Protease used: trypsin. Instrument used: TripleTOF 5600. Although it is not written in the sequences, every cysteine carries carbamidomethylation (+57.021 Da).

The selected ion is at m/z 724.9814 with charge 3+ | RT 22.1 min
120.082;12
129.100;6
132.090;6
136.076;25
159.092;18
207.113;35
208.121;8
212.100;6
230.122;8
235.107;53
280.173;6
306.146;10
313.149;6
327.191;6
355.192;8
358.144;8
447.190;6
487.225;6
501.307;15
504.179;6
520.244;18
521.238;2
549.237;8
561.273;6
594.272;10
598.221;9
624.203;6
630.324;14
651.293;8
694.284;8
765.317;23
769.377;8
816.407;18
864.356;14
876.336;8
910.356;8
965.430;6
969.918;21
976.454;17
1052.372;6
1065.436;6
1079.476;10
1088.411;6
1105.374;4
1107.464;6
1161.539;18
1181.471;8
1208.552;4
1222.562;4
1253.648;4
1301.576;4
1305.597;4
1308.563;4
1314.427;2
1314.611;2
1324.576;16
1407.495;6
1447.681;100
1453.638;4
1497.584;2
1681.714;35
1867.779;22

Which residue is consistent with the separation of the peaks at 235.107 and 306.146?
A residue mass of 71.037, that of alanine (A), matches the observed gap of 71.039.

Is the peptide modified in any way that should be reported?
No modification to report.

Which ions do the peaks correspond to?
ion	m/z
y4	501.307
y7	816.407
y8	976.454
y10	1161.539
y11	1324.576
y12	1453.638
y15	1681.714
y16	1867.779
y17(2+)	969.918
b2	235.107
b3	306.146
b5	549.237
a2	207.113
immonium Y	136.076
immonium W	159.092

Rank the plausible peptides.
AYAWGGNEYGQCGEEPEKK
Confidence: very strong

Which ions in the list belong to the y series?
y4, y7, y8, y10, y11, y12, y15, y16 and y17.

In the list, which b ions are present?
b2, b3 and b5.